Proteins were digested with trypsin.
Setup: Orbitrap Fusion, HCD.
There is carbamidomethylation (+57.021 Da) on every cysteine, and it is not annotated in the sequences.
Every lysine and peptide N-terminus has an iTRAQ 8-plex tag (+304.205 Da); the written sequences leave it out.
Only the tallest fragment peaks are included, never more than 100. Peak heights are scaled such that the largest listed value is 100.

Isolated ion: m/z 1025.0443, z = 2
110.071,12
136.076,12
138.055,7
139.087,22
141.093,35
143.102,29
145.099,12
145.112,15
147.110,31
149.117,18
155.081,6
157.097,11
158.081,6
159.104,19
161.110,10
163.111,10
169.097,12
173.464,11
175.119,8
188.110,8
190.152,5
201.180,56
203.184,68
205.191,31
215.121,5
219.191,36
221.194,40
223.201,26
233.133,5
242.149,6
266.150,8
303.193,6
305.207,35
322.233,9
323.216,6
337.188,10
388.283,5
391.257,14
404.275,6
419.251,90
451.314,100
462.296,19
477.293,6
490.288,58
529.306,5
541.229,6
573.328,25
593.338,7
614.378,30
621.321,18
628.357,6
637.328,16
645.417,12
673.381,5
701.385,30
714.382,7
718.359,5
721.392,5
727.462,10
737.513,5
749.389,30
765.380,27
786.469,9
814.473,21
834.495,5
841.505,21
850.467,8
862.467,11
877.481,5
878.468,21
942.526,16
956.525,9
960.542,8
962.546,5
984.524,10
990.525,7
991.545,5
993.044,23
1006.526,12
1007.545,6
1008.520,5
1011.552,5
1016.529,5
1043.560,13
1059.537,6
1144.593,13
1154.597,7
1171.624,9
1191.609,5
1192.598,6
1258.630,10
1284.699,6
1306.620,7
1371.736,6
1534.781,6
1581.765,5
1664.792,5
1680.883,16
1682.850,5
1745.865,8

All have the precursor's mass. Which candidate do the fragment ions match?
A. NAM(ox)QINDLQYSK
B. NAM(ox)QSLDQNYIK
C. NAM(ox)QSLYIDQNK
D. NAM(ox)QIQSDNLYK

NAM(ox)QIQSDNLYK, candidate D. Matched b and y ion counts: 8 for A, 8 for B, 6 for C and 14 for D.

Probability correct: 99%
Explained peaks: Y immonium = 136.076; a1 = 391.257; b1 = 419.251; y1 = 451.314; a2 = 462.296; b2 = 490.288; b3-CH4SO = 573.328; y2 = 614.378; b3 = 637.328; b4-CH4SO = 701.385; y3 = 727.462; b4 = 765.380; b5-CH4SO = 814.473; y4 = 841.505; a5 = 850.467; b5 = 878.468; b6-CH4SO = 942.526; y5 = 956.525; prec-CH4SO(2+) = 993.044; b6 = 1006.526; prec-NH3(2+) = 1016.529; y6 = 1043.560; y7-NH3 = 1154.597; y7 = 1171.624; b9-CH4SO = 1258.630; y8 = 1284.699; b11-NH3 = 1581.765